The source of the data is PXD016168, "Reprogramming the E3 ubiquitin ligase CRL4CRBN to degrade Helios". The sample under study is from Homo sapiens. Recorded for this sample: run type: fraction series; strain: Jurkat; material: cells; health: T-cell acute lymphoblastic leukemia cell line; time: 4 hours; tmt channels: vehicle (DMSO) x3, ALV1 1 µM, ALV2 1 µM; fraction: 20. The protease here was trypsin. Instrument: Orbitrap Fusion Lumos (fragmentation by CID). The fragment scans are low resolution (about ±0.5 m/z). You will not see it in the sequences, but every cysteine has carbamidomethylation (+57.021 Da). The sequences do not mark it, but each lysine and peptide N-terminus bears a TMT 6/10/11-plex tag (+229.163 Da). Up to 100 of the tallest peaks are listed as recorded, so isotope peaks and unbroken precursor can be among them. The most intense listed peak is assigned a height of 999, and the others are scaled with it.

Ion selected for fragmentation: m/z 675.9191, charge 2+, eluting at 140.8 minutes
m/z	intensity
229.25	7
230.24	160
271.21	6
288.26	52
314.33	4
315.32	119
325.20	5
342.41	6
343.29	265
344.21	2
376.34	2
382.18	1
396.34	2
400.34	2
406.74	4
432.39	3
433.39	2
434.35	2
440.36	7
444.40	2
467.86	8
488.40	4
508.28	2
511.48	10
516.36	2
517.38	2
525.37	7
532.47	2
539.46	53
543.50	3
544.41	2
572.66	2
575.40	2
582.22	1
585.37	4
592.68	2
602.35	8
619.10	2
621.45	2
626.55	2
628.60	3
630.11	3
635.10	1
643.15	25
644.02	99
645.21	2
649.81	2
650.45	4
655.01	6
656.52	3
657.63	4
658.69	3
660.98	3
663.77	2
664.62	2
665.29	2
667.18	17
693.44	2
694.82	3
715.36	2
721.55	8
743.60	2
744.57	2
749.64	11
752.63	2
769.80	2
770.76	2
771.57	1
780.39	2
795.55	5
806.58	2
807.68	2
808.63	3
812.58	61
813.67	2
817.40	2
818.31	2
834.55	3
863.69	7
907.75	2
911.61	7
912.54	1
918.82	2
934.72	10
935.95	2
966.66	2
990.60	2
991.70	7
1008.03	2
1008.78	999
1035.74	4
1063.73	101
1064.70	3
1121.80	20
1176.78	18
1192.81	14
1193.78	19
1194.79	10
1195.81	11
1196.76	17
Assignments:
y2: 288.26
a1: 315.32
b1: 343.29
b3: 539.46
y7: 812.58
y7 iso1: 813.67
y9: 1008.78
b8: 1063.73
b8 iso1: 1064.70
Top hit: IPVPINAELR - 99%
PTMs: only the fixed ones
Formula: C59[13C]4H108N15[15N]O16
Monoisotopic mass: 1349.8234 Da
Precursor mass error: +0.2 ppm
Backbone bonds with an ion: 3 of 9
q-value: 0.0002
Protein: TATA-binding protein-associated factor 172 (BTAF1, O14981)
Order not fixed by the main ion series: P2-V3, P4-E8, L9-R10